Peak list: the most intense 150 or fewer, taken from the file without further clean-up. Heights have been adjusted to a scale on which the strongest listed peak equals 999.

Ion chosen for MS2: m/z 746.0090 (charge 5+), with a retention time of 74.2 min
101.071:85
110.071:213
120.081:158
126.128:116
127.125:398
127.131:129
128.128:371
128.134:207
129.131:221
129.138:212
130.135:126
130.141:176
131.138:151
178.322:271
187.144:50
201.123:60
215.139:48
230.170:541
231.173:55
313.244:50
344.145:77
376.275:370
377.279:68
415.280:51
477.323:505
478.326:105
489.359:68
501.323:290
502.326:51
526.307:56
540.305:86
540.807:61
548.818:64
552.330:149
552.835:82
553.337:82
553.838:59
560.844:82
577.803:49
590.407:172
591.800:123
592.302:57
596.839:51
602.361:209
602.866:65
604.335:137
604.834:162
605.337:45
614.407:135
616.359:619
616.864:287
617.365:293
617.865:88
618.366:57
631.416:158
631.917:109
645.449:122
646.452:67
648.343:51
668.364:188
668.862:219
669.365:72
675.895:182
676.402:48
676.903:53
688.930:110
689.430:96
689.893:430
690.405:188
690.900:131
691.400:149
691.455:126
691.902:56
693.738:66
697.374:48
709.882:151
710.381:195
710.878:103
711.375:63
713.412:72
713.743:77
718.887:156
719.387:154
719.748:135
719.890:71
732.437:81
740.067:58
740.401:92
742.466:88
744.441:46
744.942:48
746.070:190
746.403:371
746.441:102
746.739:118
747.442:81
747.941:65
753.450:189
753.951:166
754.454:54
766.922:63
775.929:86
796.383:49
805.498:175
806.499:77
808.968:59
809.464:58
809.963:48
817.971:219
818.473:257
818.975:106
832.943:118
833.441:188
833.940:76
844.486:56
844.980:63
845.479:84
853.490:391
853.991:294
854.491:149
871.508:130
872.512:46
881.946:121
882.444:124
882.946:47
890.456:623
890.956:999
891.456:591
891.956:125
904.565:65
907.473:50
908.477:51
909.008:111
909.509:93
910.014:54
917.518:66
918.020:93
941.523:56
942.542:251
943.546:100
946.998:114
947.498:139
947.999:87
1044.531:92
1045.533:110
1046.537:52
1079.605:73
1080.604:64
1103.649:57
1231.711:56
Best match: [TMT6plex]-K[Lactyl]ALQEAHQQTLDDLQAEEDK[TMT6plex]VNTLTK[TMT6plex] (fair, 75%)
Observed mass: 3725.009 Da
What each peak is:
- 376.28: y1
- 477.32: y2
- 590.41: y3
- 691.46: y4
- 805.50: y5
- 904.57: y6
- 631.42: y7^2
- 688.93: y8^2
- 753.45: y9^2
- 817.97: y10^2
- 853.49: y11^2
- 917.52: y12^2
- 501.32: b2
- 614.41: b3
- 742.47: b4
- 871.51: b5
- 942.54: b6
- 1079.61: b7
- 540.31: b7^2
- 604.34: b8^2
- 668.36: b9^2
- 718.89: b10^2
- 832.94: b12^2
- 890.46: b13^2
- 947.00: b14^2
- 808.97: y10-H2O^2
- 844.49: y11-H2O^2
- 909.01: y12-NH3^2
- 709.88: b10-H2O^2
- 710.38: b10-NH3^2
- 766.92: b11-NH3^2
- 881.95: b13-NH3^2
- 187.14: internal TL-CO
- 215.14: internal TL
- 344.15: internal LDD
- 101.07: Q immonium
- 110.07: H immonium
- 230.17: whole tag
- 126.13: reporter ion
- 127.13: reporter ion
- 127.13: reporter ion
- 128.13: reporter ion
- 128.13: reporter ion
- 129.13: reporter ion
- 129.14: reporter ion
- 130.14: reporter ion
- 130.14: reporter ion
- 131.14: reporter ion
- 231.17: whole tag+i
- 377.28: y1+i
- 478.33: y2+i
- 502.33: b2+i
- 540.81: b7^2+i
- 604.83: b8^2+i
- 605.34: b8^2+2i
- 631.92: y7^2+i
- 668.86: b9^2+i
- 669.37: b9^2+2i
- 689.43: y8^2+i
- 710.88: b10-NH3^2+i
- 711.38: b10-NH3^2+2i
- 719.39: b10^2+i
- 719.89: b10^2+2i
- 753.95: y9^2+i
- 754.45: y9^2+2i
- 806.50: y5+i
- 809.46: y10-H2O^2+i
- 809.96: y10-H2O^2+2i
- 818.47: y10^2+i
- 818.98: y10^2+2i
- 833.44: b12^2+i
- 833.94: b12^2+2i
- 844.98: y11-H2O^2+i
- 845.48: y11-H2O^2+2i
- 853.99: y11^2+i
- 854.49: y11^2+2i
- 872.51: b5+i
- 882.44: b13-NH3^2+i
- 882.95: b13-NH3^2+2i
- 890.96: b13^2+i
- 891.46: b13^2+2i
- 891.96: b13^2+3i
- 909.51: y12-NH3^2+i
- 910.01: y12-NH3^2+2i
- 918.02: y12^2+i
- 943.55: b6+i
- 947.50: b14^2+i
- 948.00: b14^2+2i
- 1080.60: b7+i

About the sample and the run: Organism(s): Mus musculus. Sample details: strain: C57BL/6J; material: quadriceps muscle; extract: TiO2 phosphopeptide enrichment (acetyl-lysine flow-through); sex: female; mixed groups: young, aged, aged + Corylin, pooled reference. The protease here was trypsin. Run on Orbitrap Fusion Lumos.